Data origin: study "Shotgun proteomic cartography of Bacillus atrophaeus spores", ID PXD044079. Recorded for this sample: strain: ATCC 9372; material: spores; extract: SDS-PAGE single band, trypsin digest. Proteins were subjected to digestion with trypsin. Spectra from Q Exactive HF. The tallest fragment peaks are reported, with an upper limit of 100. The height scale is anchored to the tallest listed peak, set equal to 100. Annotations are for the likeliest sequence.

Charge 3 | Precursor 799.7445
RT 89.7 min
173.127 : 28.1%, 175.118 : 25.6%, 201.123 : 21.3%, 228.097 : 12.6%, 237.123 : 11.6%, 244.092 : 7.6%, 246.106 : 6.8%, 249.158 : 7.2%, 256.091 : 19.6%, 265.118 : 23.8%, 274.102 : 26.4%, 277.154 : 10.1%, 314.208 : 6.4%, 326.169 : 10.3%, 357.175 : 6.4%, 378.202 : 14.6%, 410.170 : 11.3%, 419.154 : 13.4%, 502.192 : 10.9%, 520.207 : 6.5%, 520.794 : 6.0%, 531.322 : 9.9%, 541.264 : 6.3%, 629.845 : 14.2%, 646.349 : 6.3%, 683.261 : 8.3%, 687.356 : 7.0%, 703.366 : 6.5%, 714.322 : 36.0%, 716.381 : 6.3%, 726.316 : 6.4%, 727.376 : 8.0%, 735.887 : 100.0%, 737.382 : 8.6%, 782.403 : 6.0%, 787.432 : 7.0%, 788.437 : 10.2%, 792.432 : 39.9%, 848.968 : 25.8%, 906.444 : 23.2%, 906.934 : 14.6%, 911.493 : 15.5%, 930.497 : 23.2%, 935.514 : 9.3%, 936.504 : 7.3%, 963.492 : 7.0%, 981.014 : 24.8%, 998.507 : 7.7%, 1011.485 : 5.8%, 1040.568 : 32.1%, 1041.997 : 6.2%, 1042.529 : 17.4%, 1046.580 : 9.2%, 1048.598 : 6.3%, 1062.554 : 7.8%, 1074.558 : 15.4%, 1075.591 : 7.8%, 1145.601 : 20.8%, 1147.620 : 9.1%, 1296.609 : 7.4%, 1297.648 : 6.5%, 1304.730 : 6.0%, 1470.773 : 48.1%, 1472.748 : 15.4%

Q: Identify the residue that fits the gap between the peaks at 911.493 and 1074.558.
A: The difference is 163.065, which corresponds to tyrosine (Y), residue mass 163.063.

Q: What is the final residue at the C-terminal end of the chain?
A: Arginine, R.

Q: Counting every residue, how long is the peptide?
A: Length: 20 residues.

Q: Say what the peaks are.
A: y1 +R (175.12), y4 +KLD (531.32), y5 +D (646.35), y7 +HK (911.49), y8 +Y (1074.56), y9 +A (1145.60), y10 2+ +I (629.85), y11 2+ +D (687.36), y12 +P (1470.77), y12 2+ (735.89), y13 2+ +L (792.43), y14 2+ +L (848.97), y15 2+ +Y (930.50), y16 2+ +T (981.01), y17 2+ +Y (1062.55), b3 +DGT (274.10), y12-NH3 2+ (727.38), b3-H2O (256.09), b4-H2O (419.15), b5-H2O (520.21), b6-H2O (683.26), a3 (246.11), int(TY-CO) (237.12), int(YL-CO) (249.16), int(TY) (265.12), int(YL) (277.15), int(LPD) (326.17), int(TYL) (378.20), int(YTYL) (541.26)

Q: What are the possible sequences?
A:
- DGTYTYLLPDIAYHKDKLDR (prob. 0.99)

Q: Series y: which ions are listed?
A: y1, y4, y5, y7, y8, y9, y10, y11, y12, y13, y14, y15, y16 and y17.

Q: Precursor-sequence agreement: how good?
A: The m/z calculates to 799.7410, so the error is +4.4 ppm.

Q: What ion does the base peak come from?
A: m/z 735.887 is due to y12 2+, that is, the last 12 residues (PDIAYHKDKLDR), charge 2+.

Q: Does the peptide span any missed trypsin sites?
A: 2 altogether: after K15 and K17.